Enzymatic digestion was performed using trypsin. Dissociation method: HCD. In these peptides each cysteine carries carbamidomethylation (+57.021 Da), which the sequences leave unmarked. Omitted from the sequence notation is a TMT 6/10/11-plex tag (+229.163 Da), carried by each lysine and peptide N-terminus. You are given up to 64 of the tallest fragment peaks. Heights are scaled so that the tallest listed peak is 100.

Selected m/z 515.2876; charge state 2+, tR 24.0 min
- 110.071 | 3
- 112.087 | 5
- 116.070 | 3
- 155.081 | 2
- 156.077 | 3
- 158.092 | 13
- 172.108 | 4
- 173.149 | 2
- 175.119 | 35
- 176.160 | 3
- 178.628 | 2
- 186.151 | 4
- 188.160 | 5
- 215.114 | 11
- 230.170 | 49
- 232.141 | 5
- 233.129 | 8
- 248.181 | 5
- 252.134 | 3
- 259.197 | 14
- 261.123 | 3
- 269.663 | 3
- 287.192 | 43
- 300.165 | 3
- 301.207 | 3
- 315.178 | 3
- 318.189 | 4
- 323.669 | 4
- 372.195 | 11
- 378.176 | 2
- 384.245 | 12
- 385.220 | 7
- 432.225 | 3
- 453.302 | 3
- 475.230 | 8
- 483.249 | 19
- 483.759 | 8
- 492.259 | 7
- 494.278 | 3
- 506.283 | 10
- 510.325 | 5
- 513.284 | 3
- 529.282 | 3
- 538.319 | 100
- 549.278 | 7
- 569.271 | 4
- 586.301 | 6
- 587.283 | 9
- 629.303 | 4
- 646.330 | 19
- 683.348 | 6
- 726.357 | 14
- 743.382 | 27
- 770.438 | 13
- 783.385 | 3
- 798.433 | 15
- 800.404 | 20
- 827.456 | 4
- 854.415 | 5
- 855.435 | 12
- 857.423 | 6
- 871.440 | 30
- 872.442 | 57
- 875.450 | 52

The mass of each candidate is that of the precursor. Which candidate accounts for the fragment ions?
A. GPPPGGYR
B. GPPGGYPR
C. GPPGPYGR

Answer: C

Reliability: 99%
Fragment annotation:
175.119,y1
232.141,y2
492.259,y4
549.278,y5
646.330,y6
323.669,y6++
743.382,y7
372.195,y7++
287.192,b1
384.245,b2
538.319,b4
798.433,b6
158.092,y1-NH3
215.114,y2-NH3
378.176,y3-NH3
475.230,y4-NH3
629.303,y6-NH3
726.357,y7-NH3
259.197,a1
453.302,a3
510.325,a4
770.438,a6
506.283,precursor-H2O++
155.081,internal-PG
233.129,internal-PY-CO
252.134,internal-PPG
261.123,internal-PY
569.271,internal-PPGPYG
112.087,imm. R-NH3
230.170,whole tag